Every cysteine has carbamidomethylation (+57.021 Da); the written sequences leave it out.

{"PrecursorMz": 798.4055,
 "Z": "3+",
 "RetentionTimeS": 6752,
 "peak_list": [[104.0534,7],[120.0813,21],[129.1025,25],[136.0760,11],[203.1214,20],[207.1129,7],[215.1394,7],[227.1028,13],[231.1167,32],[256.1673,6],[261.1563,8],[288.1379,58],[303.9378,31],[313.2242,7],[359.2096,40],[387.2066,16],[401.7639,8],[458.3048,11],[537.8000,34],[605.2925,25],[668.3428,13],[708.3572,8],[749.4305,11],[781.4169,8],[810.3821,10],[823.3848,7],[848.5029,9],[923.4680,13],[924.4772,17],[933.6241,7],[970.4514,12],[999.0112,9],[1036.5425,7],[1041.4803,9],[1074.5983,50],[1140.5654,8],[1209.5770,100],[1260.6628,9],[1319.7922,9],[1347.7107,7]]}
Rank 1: IGNNFMDGLKD[-18.0106]GIILCEFINK, probability 0.20; else IGNNFMD[-18.0106]GLKDGIILCEFINK, probability 0.20
The fragments leave the site open.
Measured neutral mass: 2392.195 Da
Annotation (best match): y1-H2O 129.1025, Imm-F 120.0813, y16²⁺ 924.4772, y7 923.4680, y6 810.3821, y2 261.1563, y20²⁺ 1140.5654, Imm-M 104.0534, y8 1036.5425

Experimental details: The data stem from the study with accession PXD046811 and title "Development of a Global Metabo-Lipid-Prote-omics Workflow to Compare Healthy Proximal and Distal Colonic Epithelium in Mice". The sample analysed here came from Mus musculus. Sample conditions: genotype: wild type; health: healthy. The peptides come from proteins digested with trypsin. MS/MS on Q Exactive HF-X, fragmentation by HCD.